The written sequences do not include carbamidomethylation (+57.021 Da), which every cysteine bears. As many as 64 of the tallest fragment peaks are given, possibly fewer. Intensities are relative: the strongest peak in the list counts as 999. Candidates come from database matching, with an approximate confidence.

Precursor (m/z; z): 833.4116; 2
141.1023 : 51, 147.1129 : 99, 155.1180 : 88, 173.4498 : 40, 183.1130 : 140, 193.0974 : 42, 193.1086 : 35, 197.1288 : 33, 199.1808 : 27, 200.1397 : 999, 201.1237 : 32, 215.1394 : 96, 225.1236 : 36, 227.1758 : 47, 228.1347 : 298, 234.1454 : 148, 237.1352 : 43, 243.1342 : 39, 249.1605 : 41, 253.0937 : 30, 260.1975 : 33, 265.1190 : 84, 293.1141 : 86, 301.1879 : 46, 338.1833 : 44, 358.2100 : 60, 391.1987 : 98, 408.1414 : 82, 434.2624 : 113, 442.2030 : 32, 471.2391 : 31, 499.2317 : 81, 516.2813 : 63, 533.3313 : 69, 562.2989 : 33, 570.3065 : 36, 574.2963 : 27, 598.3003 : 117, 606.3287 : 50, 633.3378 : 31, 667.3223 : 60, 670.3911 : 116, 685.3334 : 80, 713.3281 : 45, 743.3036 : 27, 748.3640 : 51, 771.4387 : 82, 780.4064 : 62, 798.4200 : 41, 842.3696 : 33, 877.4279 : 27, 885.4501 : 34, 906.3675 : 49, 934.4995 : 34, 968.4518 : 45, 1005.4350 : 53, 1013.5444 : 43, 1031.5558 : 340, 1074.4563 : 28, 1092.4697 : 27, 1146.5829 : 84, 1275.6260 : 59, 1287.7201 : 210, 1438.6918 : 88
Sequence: NIYEDPYTHVSISK
How sure: near certain
Mods: none
Precursor mass error: +2.4 ppm
Matched intensity: 66%
Bonds covered: 11 of 13
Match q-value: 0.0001
Protein: MORN repeat protein (HMPREF0397_2086, D5RFV1)
Residues: 115-128
Observed mass: 1664.809 Da
Peak assignments: 147.1129 is y1 | 183.1130 is SI-18 internal | 200.1397 is a2 | 201.1237 is SI internal | 228.1347 is b2 | 234.1454 is y2 | 237.1352 is HV internal | 265.1190 is YT internal | 293.1141 is YE internal | 338.1833 is THV internal | 391.1987 is b3 | 408.1414 is YED internal | 434.2624 is y4 | 499.2317 is PYTH internal | 516.2813 is y9^2 | 533.3313 is y5 | 598.3003 is PYTHV internal | 670.3911 is y6 | 685.3334 is PYTHVS internal | 771.4387 is y7 | 934.4995 is y8 | 1013.5444 is y9-18 | 1031.5558 is y9 | 1146.5829 is y10 | 1275.6260 is y11 | 1438.6918 is y12

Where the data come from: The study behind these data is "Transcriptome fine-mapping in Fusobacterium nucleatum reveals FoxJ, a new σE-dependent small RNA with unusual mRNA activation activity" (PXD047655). The sample was prepared from Fusobacterium nucleatum subsp. nucleatum ATCC 23726. Conditions of this sample: strain: ATCC 23726; material: cells; genome: NZ_CP028109.1. The digestion used trypsin. Instrument: Orbitrap Fusion, HCD.